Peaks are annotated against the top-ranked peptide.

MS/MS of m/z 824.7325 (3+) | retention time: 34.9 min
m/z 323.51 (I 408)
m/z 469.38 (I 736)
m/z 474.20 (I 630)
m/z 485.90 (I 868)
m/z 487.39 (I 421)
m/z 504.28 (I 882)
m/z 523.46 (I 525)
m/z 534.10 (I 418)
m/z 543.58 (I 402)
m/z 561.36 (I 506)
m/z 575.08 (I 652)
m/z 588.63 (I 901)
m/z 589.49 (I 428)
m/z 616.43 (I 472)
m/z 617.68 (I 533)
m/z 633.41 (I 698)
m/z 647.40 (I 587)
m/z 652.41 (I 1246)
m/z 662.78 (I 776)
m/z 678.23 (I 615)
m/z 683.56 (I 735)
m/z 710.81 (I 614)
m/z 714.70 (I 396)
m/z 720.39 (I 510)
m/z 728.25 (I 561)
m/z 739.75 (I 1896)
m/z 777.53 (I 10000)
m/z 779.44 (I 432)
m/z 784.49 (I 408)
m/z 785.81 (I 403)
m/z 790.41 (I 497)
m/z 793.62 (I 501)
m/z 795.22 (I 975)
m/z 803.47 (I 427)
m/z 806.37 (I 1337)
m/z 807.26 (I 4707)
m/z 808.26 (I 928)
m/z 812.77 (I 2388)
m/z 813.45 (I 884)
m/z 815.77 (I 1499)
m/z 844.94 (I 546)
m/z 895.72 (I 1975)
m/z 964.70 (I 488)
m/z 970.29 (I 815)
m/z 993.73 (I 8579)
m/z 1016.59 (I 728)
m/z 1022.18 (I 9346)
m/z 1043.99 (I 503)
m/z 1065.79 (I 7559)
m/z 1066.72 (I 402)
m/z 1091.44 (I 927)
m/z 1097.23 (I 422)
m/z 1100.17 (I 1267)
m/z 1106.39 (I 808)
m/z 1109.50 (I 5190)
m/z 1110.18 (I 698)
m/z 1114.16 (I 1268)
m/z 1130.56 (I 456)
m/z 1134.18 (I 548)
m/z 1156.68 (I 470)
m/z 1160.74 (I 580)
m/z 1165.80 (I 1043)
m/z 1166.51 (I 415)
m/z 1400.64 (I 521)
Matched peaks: {"y9+": 970.29, "y9++": 485.90, "y15++": 844.94, "y16++ +T": 895.72, "y18++ +PV": 993.73, "y19++ +G": 1022.18, "y20++ +S": 1065.79, "y21++ +S": 1109.50, "y21+++": 739.75, "y22++ +L": 1165.80, "y22+++": 777.53, "b6+": 487.39, "b8+ +PV": 683.56, "b9+ +T": 784.49, "b22++": 1114.16, "y21-H2O++": 1100.17, "y23-H2O+++": 795.22}
Top candidate: AALSSGPVTTC(+57.02)DINDRPLGDAN(+0.98)AR
P(correct): 50%
Alternative assignments: AALSSGPVTTC(+57.02)DIN(+0.98)DRPLGDANAR [40%]
Neutral mass: 2471.176 Da

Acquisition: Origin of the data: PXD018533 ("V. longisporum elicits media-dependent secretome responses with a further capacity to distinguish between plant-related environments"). The sample was prepared from Verticillium longisporum. The sample: strain: Vl43; material: culture supernatant (exoproteome); medium: simulated xylem medium; time: 4 days in test medium after 4 days pre-culture. The protease here was trypsin. Fragmentation by CID; spectra measured on LTQ Orbitrap Velos. Fragments were measured at unit resolution, so match them within 0.5 m/z.